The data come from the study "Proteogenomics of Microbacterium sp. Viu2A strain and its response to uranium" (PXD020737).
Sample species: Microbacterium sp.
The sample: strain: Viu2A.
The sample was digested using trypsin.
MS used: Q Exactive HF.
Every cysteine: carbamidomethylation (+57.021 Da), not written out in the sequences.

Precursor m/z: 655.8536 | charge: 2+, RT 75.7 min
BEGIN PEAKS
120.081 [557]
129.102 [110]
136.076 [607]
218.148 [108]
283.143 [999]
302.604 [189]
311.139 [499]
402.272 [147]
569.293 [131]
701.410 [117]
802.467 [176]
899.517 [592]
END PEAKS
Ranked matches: {"FYTPTEAVALAK": "99%"}
Calculated mass: 1309.6918 Da; Error: +0.6 ppm; Matched intensity: 96%; Backbone bonds with an ion: 6 of 11; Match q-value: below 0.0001; Order not shown by the fragments: F1-Y2, E6-V8, A9-L10, A11-K12
Peak assignments: 120.08 is Imm-F, 129.10 is y_1-H2O, 136.08 is Imm-Y, 218.15 is y_2, 283.14 is a_2, 311.14 is b_2, 402.27 is y_4, 569.29 is internal PTEAVA, 701.41 is y_7, 802.47 is y_8, 899.52 is y_9